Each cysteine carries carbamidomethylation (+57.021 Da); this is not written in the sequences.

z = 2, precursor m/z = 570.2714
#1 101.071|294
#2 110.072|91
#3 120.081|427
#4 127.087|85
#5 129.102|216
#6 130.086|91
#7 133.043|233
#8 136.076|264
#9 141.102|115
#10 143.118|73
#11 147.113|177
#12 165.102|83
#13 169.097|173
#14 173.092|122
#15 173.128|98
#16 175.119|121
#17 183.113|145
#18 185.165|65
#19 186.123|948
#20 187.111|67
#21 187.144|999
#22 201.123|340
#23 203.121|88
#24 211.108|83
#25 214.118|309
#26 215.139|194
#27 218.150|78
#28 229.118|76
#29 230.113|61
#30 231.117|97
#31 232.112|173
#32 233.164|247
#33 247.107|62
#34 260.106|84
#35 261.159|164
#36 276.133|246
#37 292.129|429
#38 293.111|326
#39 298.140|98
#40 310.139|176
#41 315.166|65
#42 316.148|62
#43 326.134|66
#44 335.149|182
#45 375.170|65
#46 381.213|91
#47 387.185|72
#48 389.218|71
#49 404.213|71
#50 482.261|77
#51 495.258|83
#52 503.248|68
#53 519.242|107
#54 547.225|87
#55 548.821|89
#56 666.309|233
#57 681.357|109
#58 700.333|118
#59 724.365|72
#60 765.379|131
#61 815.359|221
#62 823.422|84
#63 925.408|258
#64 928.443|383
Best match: TLCVFDQEK
Posterior probability: 99%
Other candidates: -
Molecular formula: C49H78N12O17S
Intensity explained: 32%
Cleavages seen: 6 of 8
Precursor neutral mass: 1138.528 Da
Peptide ends: one end was not made by the enzyme
Order not shown by the fragments: T1-L2, Q7-E8
Peaks accounted for: 101.07 imm Q, 120.08 imm F, 129.10 y1-H2O, 130.09 y1-NH3, 133.04 imm C(cam), 147.11 y1, 187.14 a2, 215.14 b2, 375.17 b3, 387.19 y3-NH3, 404.21 y3, 519.24 y4, 666.31 y5, 765.38 y6, 925.41 y7

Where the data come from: Sample species: Arabidopsis thaliana. The sample: material: anthers; time: flower stage 12-15; genotype: QQS overexpression (35S:QQS-GFP); extract: anti-GFP immunoprecipitation. Peptides were generated by digestion with trypsin. Acquired on LTQ with HCD.